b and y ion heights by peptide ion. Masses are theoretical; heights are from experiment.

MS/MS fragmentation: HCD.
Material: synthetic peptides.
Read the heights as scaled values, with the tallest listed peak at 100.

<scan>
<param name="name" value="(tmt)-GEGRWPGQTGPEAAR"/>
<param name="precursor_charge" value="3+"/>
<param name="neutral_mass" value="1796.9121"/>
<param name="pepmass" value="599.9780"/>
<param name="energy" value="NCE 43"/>
<x>175.119 246.156 272.148 287.192 300.659 315.182 317.193 408.222 416.234 446.236 456.748 473.256 485.259 492.249 543.289 549.288 599.812 600.310 628.323 676.849 691.850 701.358 741.370 756.371 776.889 812.407 829.416 886.438 969.510 983.490 1169.570</x>
<height>100 9 7 8 1 58 48 5 20 5 2 13 12 5 16 13 7 86 43 7 14 23 38 2 9 13 7 18 1 36 7</height>
<ion>"y1" "y2" "y5++" "b1" "y6++" "b4++" "y3" "b5++" "b2" "y4" "b6++" "b3" "b7++" "y10++" "y5" "b8++" "b9++" "y6" "b10++" "b11++" "y13++" "y7" "b12++" "y14++" "b13++" "b14++" "y8" "y9" "b7" "y10" "y11"</ion>
</scan>

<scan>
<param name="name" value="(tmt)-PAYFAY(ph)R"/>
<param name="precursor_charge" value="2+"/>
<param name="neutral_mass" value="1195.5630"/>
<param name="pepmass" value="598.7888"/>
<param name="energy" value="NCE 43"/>
<x>175.119 327.223 398.260 418.149 489.186 561.323 636.254 708.392 779.429 799.317 870.355</x>
<height>97 4 67 14 18 100 28 58 36 24 19</height>
<ion>"y1" "b1" "b2" "y2" "y3" "b3" "y4" "b4" "b5" "y5" "y6"</ion>
</scan>

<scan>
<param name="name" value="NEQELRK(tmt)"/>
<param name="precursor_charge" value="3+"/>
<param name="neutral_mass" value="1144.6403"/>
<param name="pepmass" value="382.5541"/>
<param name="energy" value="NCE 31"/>
<x>244.093 266.692 323.234 376.276 387.755 451.785 516.306</x>
<height>5 39 82 32 66 100 52</height>
<ion>"b2" "y2++" "y3++" "y1" "y4++" "y5++" "y6++"</ion>
</scan>

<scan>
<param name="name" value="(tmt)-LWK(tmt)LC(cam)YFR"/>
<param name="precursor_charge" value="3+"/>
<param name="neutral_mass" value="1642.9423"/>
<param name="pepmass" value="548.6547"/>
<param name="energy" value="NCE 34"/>
<x>175.119 322.187 343.254 443.799 500.341 529.334 558.315 580.357 645.281 651.355 661.888 735.423 758.365</x>
<height>73 5 29 24 38 12 15 100 9 62 86 60 9</height>
<ion>"y1" "y2" "b1" "b3++" "b4++" "b2" "y6++" "b5++" "y4" "y7++" "b6++" "b7++" "y5"</ion>
</scan>

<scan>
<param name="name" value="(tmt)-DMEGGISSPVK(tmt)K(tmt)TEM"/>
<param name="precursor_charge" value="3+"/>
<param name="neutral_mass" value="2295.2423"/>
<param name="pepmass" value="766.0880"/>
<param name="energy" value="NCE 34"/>
<x>345.197 476.238 547.836 605.280 645.896 662.302 689.412 719.323 732.928 737.406 780.429 789.470 817.981 832.407 846.492 911.013 919.439 976.534 1006.471 1094.664 1202.592 1290.786 1464.850</x>
<height>100 30 13 39 39 17 13 57 17 22 13 9 4 26 17 9 17 13 17 9 4 13 4</height>
<ion>"b1" "b2" "y5++" "b3" "y7++" "b4" "y8++" "b5" "y9++" "y4" "b11++" "y10++" "y11++" "b6" "y12++" "y13++" "b7" "y14++" "b8" "y5" "b10" "y7" "y9"</ion>
</scan>